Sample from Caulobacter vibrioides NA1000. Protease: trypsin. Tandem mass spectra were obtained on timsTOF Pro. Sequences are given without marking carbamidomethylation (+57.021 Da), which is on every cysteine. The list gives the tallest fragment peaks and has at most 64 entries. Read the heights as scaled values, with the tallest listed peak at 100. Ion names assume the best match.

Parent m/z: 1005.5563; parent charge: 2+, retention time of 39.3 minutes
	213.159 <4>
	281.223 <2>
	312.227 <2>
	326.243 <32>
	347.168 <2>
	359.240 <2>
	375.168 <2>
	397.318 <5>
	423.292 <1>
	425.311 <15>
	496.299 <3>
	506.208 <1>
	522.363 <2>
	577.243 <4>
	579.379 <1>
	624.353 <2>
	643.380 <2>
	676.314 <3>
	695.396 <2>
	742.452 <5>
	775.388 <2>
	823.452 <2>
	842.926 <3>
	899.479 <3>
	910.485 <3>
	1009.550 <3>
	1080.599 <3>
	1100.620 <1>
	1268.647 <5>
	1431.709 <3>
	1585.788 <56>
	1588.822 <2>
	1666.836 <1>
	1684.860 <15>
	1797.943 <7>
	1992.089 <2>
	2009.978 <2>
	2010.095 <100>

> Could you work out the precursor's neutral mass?
2009.098 Da, which is the difference m/z − 1.00728 multiplied by 2.

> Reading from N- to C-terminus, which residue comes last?
R (arginine).

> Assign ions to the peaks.
359.240 -> y3 +ALR | 496.299 -> y4 +H | 624.353 -> y5 +Q | 695.396 -> y6 +A | 823.452 -> y7 +Q | 910.485 -> y8 +S | 1009.550 -> y9 +V | 1080.599 -> y10 +A | 1268.647 -> y12 +GM | 1431.709 -> y13 +Y | 1585.788 -> y15 +PG | 1684.860 -> y16 +V | 842.926 -> y16(2+) | 1797.943 -> y17 +I | 899.479 -> y17(2+) | 213.159 -> b2 +VI | 326.243 -> b3 +I | 425.311 -> b4 +V | 522.363 -> b5 +P | 579.379 -> b6 +G | 742.452 -> b7 +Y | 1100.620 -> b11 | 1666.836 -> y16-H2O | 397.318 -> a4 | 2010.095 -> prec | 375.168 -> internal-PGYG | 506.208 -> internal-PGYGM | 577.243 -> internal-PGYGMA

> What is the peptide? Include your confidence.
* VIIVPGYGMAVSQAQHALR | 99%

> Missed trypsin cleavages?
None present.

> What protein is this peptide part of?
NAD(P) transhydrogenase subunit beta (CCNA_03412, A0A0H3CEU9), residues 319 to 337.